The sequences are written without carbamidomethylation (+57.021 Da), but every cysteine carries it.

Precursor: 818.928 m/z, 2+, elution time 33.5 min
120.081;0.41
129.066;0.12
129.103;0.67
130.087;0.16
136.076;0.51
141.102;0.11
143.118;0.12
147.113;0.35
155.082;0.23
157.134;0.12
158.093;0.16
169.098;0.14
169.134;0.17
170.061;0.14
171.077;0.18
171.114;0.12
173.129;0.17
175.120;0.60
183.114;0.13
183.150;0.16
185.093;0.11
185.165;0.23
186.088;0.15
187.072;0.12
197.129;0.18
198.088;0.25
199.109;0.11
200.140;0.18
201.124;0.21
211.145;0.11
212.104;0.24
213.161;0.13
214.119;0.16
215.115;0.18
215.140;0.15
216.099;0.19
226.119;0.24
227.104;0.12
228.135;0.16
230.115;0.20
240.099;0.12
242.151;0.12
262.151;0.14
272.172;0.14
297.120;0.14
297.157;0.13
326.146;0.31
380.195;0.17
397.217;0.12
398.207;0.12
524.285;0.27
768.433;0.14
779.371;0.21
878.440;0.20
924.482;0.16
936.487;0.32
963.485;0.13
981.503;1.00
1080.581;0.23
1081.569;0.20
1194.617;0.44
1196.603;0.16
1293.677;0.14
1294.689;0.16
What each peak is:
981.503,y_9+
175.120,y_1+
136.076,immonium Y
1194.617,y_11+
326.146,b_4-H2O+
524.285,y_4+
198.088,b_3-H2O+
1080.581,y_10+
216.099,b_3+
158.093,y_1-NH3+
924.482,y_8+
1294.689,y_12+ M+1
262.151,y_2+
1293.677,y_12+
963.485,y_9-H2O+
Proposed peptides:
* GGTQVNVGSALEYVSR: 99%
Chemical formula: C69H113N21O25
Share of listed intensity explained: 35%
Backbone bonds with an ion: 9 of 15
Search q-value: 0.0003
Protein match: Collagen type VI alpha 3 chain (COL6A3, A0A286XZP1)
Neutral mass: 1635.841 Da
Residues the ladder does not order: G1-T3, S9-E12, Y13-V14

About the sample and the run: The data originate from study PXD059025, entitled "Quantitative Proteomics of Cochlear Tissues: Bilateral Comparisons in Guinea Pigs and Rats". Species in the dataset: Rattus norvegicus and Cavia porcellus. Proteins were proteolysed with trypsin. The peptide ions were fragmented by HCD; the mass spectrometer was Q Exactive.